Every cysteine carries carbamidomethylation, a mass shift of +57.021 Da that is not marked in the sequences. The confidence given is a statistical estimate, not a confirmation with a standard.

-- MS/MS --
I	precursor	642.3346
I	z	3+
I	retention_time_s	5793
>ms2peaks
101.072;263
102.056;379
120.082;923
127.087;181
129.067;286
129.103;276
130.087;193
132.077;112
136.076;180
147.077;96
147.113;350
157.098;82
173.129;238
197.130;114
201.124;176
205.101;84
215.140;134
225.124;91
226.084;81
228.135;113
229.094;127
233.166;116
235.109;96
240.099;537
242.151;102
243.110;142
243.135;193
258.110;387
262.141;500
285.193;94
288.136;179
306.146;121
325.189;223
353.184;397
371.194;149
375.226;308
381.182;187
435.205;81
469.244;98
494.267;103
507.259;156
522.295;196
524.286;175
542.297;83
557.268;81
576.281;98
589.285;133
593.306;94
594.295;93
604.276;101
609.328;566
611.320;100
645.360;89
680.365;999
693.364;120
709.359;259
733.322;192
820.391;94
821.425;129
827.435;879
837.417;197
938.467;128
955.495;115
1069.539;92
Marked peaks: 147.113 [y1], 262.141 [y2], 375.226 [y3], 522.295 [y4], 609.328 [y5], 680.365 [y6], 827.435 [y7], 955.495 [y8], 1069.539 [y9], 258.110 [b2], 371.194 [b3], 542.297 [b4], 129.103 [y1-H2O], 130.087 [y1-NH3], 938.467 [y8-NH3], 469.244 [y8-H2O 2+], 240.099 [b2-H2O], 353.184 [b3-H2O], 524.286 [b4-H2O], 611.320 [b5-H2O], 102.056 [a1], 173.129 [int. SL-CO], 201.124 [int. SL], 228.135 [int. LN], 229.094 [int. NN], 235.109 [int. SF], 242.151 [int. QI], 243.110 [int. NQ], 285.193 [int. IK[+43.0058]], 288.136 [int. FAS-H2O], 306.146 [int. FAS], 101.072 [immonium Q], 120.082 [immonium F]
First choice: EQIK[+43.0058]SLNNQFASFIDK
Match probability: 0.99
Could also be: none found
PTMs: carbamylation on K4
Molecular formula: C85H133N23O28
Mass error: +6.7 ppm
Cleavages seen: 12 of 15
Protein: Keratin, type II cytoskeletal 1 (KRT1, P04264)
Position in protein: 182-197
Protein's organism: Homo sapiens
Measured neutral mass: 1923.982 Da
Stretches of unproven order: E1-Q2, S5-N7

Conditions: The specimen is from Homo sapiens. Recorded for this sample: material: saliva; clinical group: healthy; fraction: 5. The proteins were cleaved with trypsin. These are HCD spectra.